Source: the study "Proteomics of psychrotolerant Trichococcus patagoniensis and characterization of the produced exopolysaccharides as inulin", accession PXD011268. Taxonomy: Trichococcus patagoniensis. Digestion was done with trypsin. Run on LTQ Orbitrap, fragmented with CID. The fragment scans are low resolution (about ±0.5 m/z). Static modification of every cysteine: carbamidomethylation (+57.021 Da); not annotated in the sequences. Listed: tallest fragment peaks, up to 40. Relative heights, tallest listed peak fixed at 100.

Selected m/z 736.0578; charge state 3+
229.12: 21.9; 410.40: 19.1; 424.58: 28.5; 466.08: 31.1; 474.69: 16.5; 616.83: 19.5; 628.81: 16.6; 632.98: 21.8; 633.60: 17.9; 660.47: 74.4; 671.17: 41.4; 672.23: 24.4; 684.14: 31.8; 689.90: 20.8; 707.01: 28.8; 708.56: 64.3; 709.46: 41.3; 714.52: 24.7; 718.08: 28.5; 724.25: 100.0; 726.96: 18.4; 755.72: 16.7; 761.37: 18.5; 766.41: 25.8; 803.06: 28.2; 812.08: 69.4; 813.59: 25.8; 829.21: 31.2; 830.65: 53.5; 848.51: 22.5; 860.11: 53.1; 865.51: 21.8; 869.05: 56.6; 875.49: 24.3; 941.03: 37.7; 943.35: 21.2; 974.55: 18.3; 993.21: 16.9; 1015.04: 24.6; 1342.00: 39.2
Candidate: DLLQNPFLNKGTAFTLEER [90%]
Modifications: none
Molecular formula: C99H156N26O31
Calculated mass: 2205.1430 Da
Backbone bonds with an ion: 8 of 18
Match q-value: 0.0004
Protein: Malate dehydrogenase (Oxaloacetate-decarboxylating) (C8U37_1296, A0A2T5I980)
Protein positions: 8-26
Protein's organism: Trichococcus patagoniensis
Measured neutral mass: 2205.152 Da
Order not shown by the fragments: D1-L2, L3-Q4, P6-F7, N9-T12, F14-T15, L16-R19
Fragment matches:
229.12  b2
633.60  y11++
660.47  y17+++
671.17  b12++
689.90  y12++
707.01  b13++
803.06  y14-H2O++
812.08  y14++
830.65  b15++
848.51  y7-NH3
860.11  y15-H2O++
865.51  y7
869.05  y15++
943.35  b17-H2O++ or b17-NH3++